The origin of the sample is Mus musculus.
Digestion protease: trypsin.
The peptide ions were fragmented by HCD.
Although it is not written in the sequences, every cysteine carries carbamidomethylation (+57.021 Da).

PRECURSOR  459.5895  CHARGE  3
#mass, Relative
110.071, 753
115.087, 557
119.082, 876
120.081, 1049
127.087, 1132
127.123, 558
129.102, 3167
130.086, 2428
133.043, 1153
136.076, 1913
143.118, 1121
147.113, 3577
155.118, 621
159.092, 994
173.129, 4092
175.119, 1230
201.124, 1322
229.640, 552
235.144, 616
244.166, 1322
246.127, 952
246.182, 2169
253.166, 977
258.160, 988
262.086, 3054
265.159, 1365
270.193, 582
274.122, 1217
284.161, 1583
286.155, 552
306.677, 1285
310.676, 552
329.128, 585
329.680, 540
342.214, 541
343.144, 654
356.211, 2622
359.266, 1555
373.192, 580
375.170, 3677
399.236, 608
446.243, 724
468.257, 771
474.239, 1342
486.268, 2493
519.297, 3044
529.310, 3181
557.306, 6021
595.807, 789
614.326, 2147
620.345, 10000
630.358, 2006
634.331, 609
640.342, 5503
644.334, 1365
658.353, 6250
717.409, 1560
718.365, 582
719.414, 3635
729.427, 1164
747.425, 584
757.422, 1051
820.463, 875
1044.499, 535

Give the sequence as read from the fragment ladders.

Precursor m/z = 459.5895, charge = 3+, neutral mass = 1375.747 Da.

From a start of water plus a proton (19.018), the y ions read from the C-terminal end:
y1 147.113: +128.095 = K
y2 246.182: +99.069 = V
y3 359.266: +113.084 = L/I
y4 519.297: +160.031 = C(+57.02)
y5 620.345: +101.048 = T
y6 719.414: +99.069 = V
y7 820.463: +101.049 = T
Difference between MH+ and the last y ion: 556.29 = an unassigned stretch

b series, N-terminal residue first, counted from a proton (1.007):
b2 270.193: +269.186 = a gap that fits L/I + R (order open)
b3 399.236: +129.043 = E
b4 486.268: +87.032 = S
b5 557.306: +71.038 = A
b6 658.353: +101.047 = T
b7 757.422: +99.069 = V

These singly charged ions give only part of the sequence: [269.186]ESATVTCLVK. Each L may be isoleucine.

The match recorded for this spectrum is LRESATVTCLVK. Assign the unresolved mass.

269.186 Da is LR, whose residues add up to 269.185.
Its calculated mass is 1375.749 Da, and the precursor gives 1375.747.

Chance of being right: 99%
Ion assignments:
147.113 y1
246.182 y2
359.266 y3
519.297 y4
620.345 y5
310.676 y5^2
719.414 y6
820.463 y7
270.193 b2
399.236 b3
486.268 b4
557.306 b5
658.353 b6
329.680 b6^2
757.422 b7
129.102 y1-H2O
130.086 y1-NH3
253.166 b2-NH3
127.087 b2-NH3^2
468.257 b4-H2O
640.342 b6-H2O
529.310 a5
630.358 a6
729.427 a7
173.129 internal TV-CO
201.124 internal TV
246.127 internal CL-CO
262.086 internal TC
274.122 internal CL
373.192 internal CLV
375.170 internal TCL
474.239 internal VTCL
133.043 C(cam) immonium